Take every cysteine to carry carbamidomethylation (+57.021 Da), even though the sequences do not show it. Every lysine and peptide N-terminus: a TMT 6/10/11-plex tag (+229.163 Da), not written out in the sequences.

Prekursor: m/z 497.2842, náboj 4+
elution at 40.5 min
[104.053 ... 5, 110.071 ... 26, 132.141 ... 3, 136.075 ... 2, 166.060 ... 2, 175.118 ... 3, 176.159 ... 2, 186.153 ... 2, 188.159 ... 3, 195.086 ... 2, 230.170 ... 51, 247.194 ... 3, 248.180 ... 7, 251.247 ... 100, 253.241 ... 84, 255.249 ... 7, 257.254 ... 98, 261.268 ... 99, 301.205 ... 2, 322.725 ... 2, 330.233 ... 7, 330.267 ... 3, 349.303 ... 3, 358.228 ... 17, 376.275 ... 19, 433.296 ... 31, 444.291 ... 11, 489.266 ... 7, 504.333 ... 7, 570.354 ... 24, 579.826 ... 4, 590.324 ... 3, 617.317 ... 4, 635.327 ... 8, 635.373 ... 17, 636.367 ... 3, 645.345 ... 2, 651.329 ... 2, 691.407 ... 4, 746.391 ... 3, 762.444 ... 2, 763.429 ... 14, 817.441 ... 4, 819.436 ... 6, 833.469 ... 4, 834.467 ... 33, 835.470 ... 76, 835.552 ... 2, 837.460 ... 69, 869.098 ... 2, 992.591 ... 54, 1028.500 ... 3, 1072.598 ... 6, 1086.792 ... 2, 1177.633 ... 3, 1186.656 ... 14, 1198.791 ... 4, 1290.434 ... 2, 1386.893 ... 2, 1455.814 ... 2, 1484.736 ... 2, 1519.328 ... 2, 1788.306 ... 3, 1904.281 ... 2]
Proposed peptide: GKENQGNMVHGK, probability 90%
Molecular formula: C76[13C]12H147N22[15N]3O24S; Monoisotopic mass: 1985.1085 Da; Precursor mass error: -0.4 ppm; Backbone bonds with an ion: 5 of 11; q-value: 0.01; Neutral mass: 1985.108 Da
Peak labels: 376.28 [y1 +K], 433.30 [y2 +G], 570.35 [y3 +H], 322.73 [b2^2+ +GK], 1186.66 [b7], 104.05 [M immonium], 110.07 [H immonium], 230.17 [whole tag]

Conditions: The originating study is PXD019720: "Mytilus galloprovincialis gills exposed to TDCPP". The specimen is from Mytilus galloprovincialis. Experimental condition: run type: fraction series; material: gills; mixed conditions: control, solvent control (acetone) and TDCPP 10 µg/L at 7 and 28 days; extract: high pH reversed-phase peptide fraction; fraction: fraction 6. Proteins were digested with trypsin. The spectra were recorded on LTQ Orbitrap Elite.